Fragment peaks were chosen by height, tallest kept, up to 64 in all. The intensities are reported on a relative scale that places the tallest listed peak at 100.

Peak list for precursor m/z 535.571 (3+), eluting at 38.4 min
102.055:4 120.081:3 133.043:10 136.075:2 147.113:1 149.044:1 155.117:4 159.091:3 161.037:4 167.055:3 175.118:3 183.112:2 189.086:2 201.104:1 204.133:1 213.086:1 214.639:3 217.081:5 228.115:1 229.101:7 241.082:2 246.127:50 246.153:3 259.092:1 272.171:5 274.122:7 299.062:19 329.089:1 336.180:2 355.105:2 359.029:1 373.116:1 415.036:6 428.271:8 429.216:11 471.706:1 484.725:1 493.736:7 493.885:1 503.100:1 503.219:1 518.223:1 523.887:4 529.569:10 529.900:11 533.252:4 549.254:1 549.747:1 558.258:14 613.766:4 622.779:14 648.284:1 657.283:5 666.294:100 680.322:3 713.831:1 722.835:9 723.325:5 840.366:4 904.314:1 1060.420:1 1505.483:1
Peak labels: {"175.118": "y1", "272.171": "y2", "428.271": "y3", "214.639": "y3++", "336.180": "y5++", "429.216": "y7++", "493.736": "y8++", "558.258": "y9++", "622.779": "y10++", "666.294": "y11++", "722.835": "y12++", "274.122": "b2", "484.725": "y8-H2O++", "549.254": "y9-H2O++", "549.747": "y9-NH3++", "613.766": "y10-H2O++", "657.283": "y11-H2O++", "713.831": "y12-H2O++", "133.043": "a1", "246.127": "a2", "529.569": "precursor-H2O+++", "529.900": "precursor-NH3+++", "189.086": "internal-SE-CO", "217.081": "internal-SE", "241.082": "internal-EE-H2O", "259.092": "internal-EE", "102.055": "imm E"}
Best hit: C(cam)LSEEEGEQDRPR (prob. 99%)
PTMs: carbamidomethylation on C1 | Elemental formula: C62H101N21O27S | Bond coverage: 10 of 12 | From protein: DnaJ homolog subfamily B member 6 (DNAJB6, O75190) | Protein's organism: Homo sapiens | Measured neutral mass: 1603.691 Da | Residues whose order the peaks leave open: G7-E8, Q9-D10

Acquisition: The sample was sourced from Homo sapiens. Recorded for this sample: material: colorectal tissue, microdissected cells (FFPE); clinical group: adenoma. Peptides were fragmented with HCD.